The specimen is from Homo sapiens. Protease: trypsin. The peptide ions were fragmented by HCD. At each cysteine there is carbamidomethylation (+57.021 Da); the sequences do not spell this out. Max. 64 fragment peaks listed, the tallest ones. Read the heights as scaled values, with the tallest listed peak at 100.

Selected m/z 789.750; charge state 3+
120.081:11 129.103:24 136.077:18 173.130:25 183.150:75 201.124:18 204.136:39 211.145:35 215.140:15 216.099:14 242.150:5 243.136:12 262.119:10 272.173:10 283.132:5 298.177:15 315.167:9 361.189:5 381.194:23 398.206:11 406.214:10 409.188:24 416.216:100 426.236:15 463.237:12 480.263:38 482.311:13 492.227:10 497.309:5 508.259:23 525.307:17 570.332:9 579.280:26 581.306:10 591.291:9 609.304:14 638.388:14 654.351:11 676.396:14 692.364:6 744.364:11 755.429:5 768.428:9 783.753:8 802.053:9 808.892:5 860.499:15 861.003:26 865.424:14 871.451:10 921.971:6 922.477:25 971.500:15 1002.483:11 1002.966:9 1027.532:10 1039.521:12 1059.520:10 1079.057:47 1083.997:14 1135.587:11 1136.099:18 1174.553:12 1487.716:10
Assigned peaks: y2 (204.136); y4 (416.216); y5 (579.280); y6 (692.364); y8 (1002.483); y9 (1059.520); y10 (1174.553); y13 (1487.716); y13²⁺ (744.364); y14²⁺ (808.892); y15²⁺ (865.424); y16²⁺ (921.971); y17²⁺ (971.500); y19²⁺ (1079.057); y20²⁺ (1135.587); b2 (211.145); b3 (298.177); b4 (426.236); b5 (525.307); b6 (638.388); y1-H2O (129.103); y4-H2O (398.206); a2 (183.150); a5 (497.309); precursor-H2O³⁺ (783.753); int(LS-CO) (173.130); int(LS) (201.124); int(LE-CO) (215.140); int(SQ) (216.099); int(LE) (243.136); int(SQV) (315.167); immonium F (120.081); immonium Y (136.077); y20²⁺+i (1136.099)
Top candidate: PLSQVLLEGQKDGFYLYPDGK
Match probability: 0.99
Elemental formula: C110H167N25O33; Backbone bonds with an ion: 15 of 20; Measured neutral mass: 2366.228 Da